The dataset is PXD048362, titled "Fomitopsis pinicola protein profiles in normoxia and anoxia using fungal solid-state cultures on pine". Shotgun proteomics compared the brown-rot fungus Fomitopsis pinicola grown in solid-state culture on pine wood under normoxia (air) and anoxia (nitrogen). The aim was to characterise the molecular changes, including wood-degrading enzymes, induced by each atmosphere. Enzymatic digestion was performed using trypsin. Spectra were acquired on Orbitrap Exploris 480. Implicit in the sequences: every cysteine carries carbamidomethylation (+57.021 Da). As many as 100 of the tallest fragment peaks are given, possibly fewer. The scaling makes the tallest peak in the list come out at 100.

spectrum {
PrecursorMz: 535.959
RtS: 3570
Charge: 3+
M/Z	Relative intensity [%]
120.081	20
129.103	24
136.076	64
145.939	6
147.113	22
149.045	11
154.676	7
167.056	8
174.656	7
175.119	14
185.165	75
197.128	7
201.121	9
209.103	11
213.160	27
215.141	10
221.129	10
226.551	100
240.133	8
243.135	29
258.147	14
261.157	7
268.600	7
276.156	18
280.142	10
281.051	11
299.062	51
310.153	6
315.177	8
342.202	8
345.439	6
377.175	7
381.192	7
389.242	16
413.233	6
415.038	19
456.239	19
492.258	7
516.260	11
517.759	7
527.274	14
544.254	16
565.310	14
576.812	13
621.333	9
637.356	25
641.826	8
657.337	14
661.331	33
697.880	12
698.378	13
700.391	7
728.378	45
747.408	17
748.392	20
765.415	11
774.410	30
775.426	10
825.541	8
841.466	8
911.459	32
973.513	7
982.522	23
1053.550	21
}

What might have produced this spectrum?
YTAHALALQTFIEK [confident]

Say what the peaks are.
147.113 -> y1, 276.156 -> y2, 389.242 -> y3, 637.356 -> y5, 765.415 -> y6, 544.254 -> b5, 657.337 -> b6, 728.378 -> b7, 841.466 -> b8, 129.103 -> y1-H2O, 258.147 -> y2-H2O, 747.408 -> y6-H2O, 748.392 -> y6-NH3, 1053.550 -> b10-NH3, 527.274 -> b10-NH3++, 516.260 -> a5, 280.142 -> internal AHA, 310.153 -> internal TAH, 381.192 -> internal TAHA, 120.081 -> imm F, 136.076 -> imm Y

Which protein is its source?
Protein transport protein SEC31 (DAEQUDRAFT_752055, A0A165N7Q2, Daedalea quercina), residues 853 to 866.

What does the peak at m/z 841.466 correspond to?
At m/z 841.466: b8, corresponding to the first 8 residues (YTAHALAL), charge 1+.

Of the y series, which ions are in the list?
y1, y2, y3, y5 and y6.

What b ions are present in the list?
b5, b6, b7 and b8.